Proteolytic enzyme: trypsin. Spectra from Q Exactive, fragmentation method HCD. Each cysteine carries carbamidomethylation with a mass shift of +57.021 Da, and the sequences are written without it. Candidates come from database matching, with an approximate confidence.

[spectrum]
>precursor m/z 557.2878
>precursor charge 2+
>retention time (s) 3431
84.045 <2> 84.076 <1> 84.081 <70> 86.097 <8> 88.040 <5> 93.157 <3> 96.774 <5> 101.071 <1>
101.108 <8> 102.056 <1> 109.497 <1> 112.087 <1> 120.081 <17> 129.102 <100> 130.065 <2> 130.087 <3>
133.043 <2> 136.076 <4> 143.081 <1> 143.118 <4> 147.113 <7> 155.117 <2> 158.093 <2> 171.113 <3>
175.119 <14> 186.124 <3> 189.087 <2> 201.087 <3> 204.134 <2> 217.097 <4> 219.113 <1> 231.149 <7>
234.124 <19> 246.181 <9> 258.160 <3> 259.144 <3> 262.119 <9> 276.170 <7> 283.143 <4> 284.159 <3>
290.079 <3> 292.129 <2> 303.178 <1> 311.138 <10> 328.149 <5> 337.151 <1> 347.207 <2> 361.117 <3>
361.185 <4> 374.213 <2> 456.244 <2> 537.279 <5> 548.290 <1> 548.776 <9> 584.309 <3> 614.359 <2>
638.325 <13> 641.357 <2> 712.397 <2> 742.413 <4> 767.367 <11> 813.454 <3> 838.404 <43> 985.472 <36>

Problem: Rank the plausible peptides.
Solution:
* KFAETYAQR, 99%

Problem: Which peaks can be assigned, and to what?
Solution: immonium E-H2O at 84.05, immonium K-NH3 at 84.08, immonium Q at 101.07, a1+ at 101.11, immonium E at 102.06, immonium R-NH3 at 112.09, immonium F at 120.08, immonium Y at 136.08, y1-NH3+ at 158.09, y1+ at 175.12, b2-H2O+ at 258.16, b2-NH3+ at 259.14, b2+ at 276.17, y2+ at 303.18, b3+ at 347.21, y3+ at 374.21, y4+ at 537.28, precursor-NH3++ at 548.78, y5+ at 638.33, y6+ at 767.37, y7+ at 838.40, y8+ at 985.47

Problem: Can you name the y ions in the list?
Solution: y1, y2, y3, y4, y5, y6, y7 and y8.

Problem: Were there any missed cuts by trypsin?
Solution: It contains 1, located after K1.